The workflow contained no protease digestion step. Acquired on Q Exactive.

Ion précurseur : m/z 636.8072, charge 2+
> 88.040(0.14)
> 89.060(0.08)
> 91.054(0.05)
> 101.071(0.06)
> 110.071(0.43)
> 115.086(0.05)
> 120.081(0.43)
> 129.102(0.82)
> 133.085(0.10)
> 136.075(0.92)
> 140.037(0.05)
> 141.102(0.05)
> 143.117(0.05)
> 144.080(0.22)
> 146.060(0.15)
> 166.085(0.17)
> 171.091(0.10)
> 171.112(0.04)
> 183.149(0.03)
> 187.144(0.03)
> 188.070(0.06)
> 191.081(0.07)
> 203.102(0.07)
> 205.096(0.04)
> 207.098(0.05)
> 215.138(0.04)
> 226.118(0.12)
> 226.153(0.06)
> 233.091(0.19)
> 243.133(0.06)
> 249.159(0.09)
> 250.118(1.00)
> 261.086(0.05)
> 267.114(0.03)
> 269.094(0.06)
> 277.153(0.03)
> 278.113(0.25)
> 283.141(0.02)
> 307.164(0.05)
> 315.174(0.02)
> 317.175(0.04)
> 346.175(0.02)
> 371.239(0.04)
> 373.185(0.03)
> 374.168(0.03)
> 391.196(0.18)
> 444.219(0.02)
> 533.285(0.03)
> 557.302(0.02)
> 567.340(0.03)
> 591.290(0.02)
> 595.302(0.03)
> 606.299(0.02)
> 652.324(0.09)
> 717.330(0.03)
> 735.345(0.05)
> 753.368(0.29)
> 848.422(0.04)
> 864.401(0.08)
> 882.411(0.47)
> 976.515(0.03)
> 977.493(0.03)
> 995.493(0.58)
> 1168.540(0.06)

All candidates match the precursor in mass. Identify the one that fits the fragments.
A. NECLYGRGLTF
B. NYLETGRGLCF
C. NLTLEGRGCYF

B

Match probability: 98%
Matched peaks:
- 120.081: imm F
- 136.075: imm Y
- 143.117: internal-GL-CO
- 166.085: y1
- 171.112: internal-GL
- 215.138: internal-LE-CO
- 243.133: internal-LE
- 249.159: internal-YL-CO
- 250.118: a2
- 261.086: b2-NH3
- 269.094: y2
- 277.153: internal-YL
- 278.113: b2
- 315.174: internal-TGR
- 373.185: b3-H2O
- 374.168: b3-NH3
- 391.196: b3
- 444.219: internal-ETGR
- 595.302: y5
- 652.324: y6
- 753.368: y7
- 864.401: y8-H2O
- 882.411: y8
- 995.493: y9